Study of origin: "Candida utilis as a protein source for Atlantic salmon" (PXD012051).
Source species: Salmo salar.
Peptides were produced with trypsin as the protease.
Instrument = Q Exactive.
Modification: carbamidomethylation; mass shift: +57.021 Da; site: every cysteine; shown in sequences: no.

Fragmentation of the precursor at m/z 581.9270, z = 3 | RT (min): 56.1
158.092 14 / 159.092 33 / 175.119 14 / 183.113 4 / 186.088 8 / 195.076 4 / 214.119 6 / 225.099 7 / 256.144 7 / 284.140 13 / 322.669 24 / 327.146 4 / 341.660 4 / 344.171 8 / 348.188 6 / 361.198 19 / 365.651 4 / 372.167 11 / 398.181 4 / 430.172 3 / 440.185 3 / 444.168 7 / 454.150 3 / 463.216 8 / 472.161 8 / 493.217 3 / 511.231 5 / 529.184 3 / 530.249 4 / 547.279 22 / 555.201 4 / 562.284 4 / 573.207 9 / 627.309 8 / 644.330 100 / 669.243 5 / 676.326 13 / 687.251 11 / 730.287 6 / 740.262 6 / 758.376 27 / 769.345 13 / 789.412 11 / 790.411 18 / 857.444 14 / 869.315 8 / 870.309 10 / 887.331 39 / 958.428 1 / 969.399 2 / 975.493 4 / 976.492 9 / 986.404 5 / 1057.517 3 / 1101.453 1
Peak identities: 175.119 is y1 | 361.198 is y2 | 547.279 is y3 | 644.330 is y4 | 322.669 is y4++ | 758.376 is y5 | 857.444 is y6 | 1057.517 is y8 | 472.161 is b4 | 573.207 is b5 | 687.251 is b6 | 887.331 is b8 | 444.168 is b8++ | 986.404 is b9 | 158.092 is y1-NH3 | 344.171 is y2-NH3 | 530.249 is y3-NH3 | 627.309 is y4-NH3 | 454.150 is b4-H2O | 555.201 is b5-H2O | 669.243 is b6-H2O | 869.315 is b8-H2O | 870.309 is b8-NH3 | 214.119 is VN internal | 225.099 is SH internal | 256.144 is PW-CO internal | 284.140 is PW internal | 398.181 is NPW internal | 159.092 is imm(W)
First choice: SCSHTNAEVNPWWR
Certainty: secure
Modifications: only the fixed ones; Mass error: +0.5 ppm; Share of listed intensity explained: 73%; Bonds covered: 9 of 13; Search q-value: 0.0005; Protein: Uncharacterized protein isoform X1 (LOC106605344, A0A1S3RWS0); Organism: Salmo salar; Observed mass: 1742.759 Da; Residues the ladder does not order: S1-H4, A7-E8
Looks chimeric with: NAWLNVDNSK, 2+, precursor 580.79. Ions: 186.088 is b2 | 348.188 is y3 | 372.167 is b3 | 463.216 is y4 | 562.284 is y5 | 676.326 is y6 | 789.412 is y7 | 975.493 is y8